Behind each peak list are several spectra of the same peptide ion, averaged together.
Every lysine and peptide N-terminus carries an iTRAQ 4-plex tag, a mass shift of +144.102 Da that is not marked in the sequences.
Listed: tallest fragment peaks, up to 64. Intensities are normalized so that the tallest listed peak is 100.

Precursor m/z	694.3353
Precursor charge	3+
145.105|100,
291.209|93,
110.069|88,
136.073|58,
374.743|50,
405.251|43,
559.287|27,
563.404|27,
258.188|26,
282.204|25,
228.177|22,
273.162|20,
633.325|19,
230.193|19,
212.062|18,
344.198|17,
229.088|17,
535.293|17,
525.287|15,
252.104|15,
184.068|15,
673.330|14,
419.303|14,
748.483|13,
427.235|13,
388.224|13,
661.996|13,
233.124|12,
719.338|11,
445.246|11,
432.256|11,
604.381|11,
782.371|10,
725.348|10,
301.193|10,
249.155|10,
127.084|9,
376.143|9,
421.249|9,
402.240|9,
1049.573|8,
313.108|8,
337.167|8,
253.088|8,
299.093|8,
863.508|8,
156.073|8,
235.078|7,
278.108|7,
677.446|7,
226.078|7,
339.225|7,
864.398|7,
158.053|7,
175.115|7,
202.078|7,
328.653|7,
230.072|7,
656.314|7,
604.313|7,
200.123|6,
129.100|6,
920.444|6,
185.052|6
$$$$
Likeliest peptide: LYNS(ph)DSQGEDANKK (moderate, 70%); or LYNSDS(ph)QGEDANKK (very low, 25%)
Fragment ions (best match): 136.07 -> immonium Y | 145.11 -> whole tag | 230.19 -> a1+ | 258.19 -> b1+ | 282.20 -> y2++ | 291.21 -> y1+ | 339.23 -> y3++ | 374.74 -> y4++ | 421.25 -> b2+ | 432.26 -> y5++ | 525.29 -> y7++ | 535.29 -> b3+ | 563.40 -> y2+ | 604.31 -> b4-H3PO4+ | 677.45 -> y3+ | 719.34 -> b5-H3PO4+ | 748.48 -> y4+ | 863.51 -> y5+ | 1049.57 -> y7+

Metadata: Biological source: Plasmodium falciparum. Precursors were fragmented using HCD.